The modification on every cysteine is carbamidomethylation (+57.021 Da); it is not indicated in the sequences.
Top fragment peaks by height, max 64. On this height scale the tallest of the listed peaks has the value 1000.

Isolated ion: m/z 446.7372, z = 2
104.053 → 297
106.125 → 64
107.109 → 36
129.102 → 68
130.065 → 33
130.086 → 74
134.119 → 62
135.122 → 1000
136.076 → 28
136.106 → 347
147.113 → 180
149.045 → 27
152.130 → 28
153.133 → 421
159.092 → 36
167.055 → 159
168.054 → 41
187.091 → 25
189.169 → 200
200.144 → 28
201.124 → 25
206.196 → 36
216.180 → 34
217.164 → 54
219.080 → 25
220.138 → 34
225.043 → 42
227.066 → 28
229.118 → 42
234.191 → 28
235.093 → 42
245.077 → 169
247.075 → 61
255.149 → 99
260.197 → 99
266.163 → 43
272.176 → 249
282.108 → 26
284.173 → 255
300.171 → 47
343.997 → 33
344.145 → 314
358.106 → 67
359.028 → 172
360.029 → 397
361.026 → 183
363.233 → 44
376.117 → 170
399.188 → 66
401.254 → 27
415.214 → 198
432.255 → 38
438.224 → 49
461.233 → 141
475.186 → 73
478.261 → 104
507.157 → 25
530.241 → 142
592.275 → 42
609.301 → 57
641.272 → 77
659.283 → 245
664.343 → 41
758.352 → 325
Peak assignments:
153.133  y1+ +K(+6)
284.173  y2+ +M
415.214  y3+ +M
530.241  y4+ +D
659.283  y5+ +E
758.352  y6+ +V
234.191  b2+ +K(+6)V
363.233  b3+ +E
478.261  b4+ +D
609.301  b5+ +M
135.122  y1-H2O+
136.106  y1-NH3+
266.163  y2-H2O+
641.272  y5-H2O+
216.180  b2-H2O+
217.164  b2-NH3+
461.233  b4-NH3+
592.275  b5-NH3+
206.196  a2+
438.224  precursor-NH3++
344.145  internal VED
358.106  internal EDM-H2O
376.117  internal EDM
475.186  internal VEDM
507.157  internal EDMM
104.053  imm(M)
Sequence: K(+6)VEDMMK(+6)
Est. probability: 0.99
Modified residues: a heavy SILAC label on K1 and a heavy SILAC label on K7 | Elemental formula: C24[13C]12H65N9O12S2 | Theoretical neutral mass: 891.4597 Da | Error: +0.2 ppm | Explained intensity: 60% | Backbone bonds with an ion: 6 of 6 | Protein match: Elongation factor 2 (Eef2, P58252) | Precursor neutral mass: 891.460 Da

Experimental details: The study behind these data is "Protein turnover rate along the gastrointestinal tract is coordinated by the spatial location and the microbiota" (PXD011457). Sample source (organism): Mus musculus. Experimental condition: treatment: germ-free. The protease used was trypsin. For these spectra the fragmentation method was HCD.